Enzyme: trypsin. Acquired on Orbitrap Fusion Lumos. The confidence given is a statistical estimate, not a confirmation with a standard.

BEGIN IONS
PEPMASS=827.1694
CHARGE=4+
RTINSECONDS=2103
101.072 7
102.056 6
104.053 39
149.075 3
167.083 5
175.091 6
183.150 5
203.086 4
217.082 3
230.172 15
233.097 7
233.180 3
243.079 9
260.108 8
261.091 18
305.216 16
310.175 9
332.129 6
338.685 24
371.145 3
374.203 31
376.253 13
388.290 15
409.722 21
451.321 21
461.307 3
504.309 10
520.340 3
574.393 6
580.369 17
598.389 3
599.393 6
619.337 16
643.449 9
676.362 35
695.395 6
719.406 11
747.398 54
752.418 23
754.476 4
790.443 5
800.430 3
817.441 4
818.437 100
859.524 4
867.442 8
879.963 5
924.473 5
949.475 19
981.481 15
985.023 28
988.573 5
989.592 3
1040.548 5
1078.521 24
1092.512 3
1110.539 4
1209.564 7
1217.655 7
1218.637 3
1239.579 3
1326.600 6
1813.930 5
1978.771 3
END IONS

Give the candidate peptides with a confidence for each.
- [TMTpro]-AQDGAAMEMQPLK[TMTpro]SEEGGDGDEK[TMTpro]	99%

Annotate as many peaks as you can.
- y1, 451.32
- y2, 580.37
- y3, 695.40
- y4, 752.42
- y5, 867.44
- y6, 924.47
- y7, 981.48
- y8, 1110.54
- y9, 1239.58
- y10, 1326.60
- y11 2+, 879.96
- y13 2+, 985.02
- b1, 376.25
- b2, 504.31
- b3, 619.34
- b4, 676.36
- b5, 747.40
- b6, 818.44
- b7, 949.48
- b8, 1078.52
- b9, 1209.56
- y8-H2O, 1092.51
- y14-NH3 2+, 1040.55
- b6-H2O, 800.43
- a5, 719.41
- a6, 790.44
- internal AM-CO, 175.09
- internal AM, 203.09
- internal SE, 217.08
- internal ME-CO, 233.10
- internal ME-H2O, 243.08
- internal MQ, 260.11
- internal ME, 261.09
- internal AME, 332.13
- internal PLK[TMTpro], 643.45
- internal PLK[TMTpro]SE, 859.52
- internal PLK[TMTpro]SEE, 988.57
- immonium Q, 101.07
- immonium E, 102.06
- immonium M, 104.05
- tag ion, 305.22

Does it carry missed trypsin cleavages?
Total missed: 1 (after K13).

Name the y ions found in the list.
y1, y2, y3, y4, y5, y6, y7, y8, y9, y10, y11 and y13.

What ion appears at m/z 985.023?
At m/z 985.023 the ion is y13 2+, which denotes the last 13 residues (PLKSEEGGDGDEK), charge 2+.

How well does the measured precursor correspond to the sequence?
Calculated m/z 827.1666 implies an error of +3.4 ppm.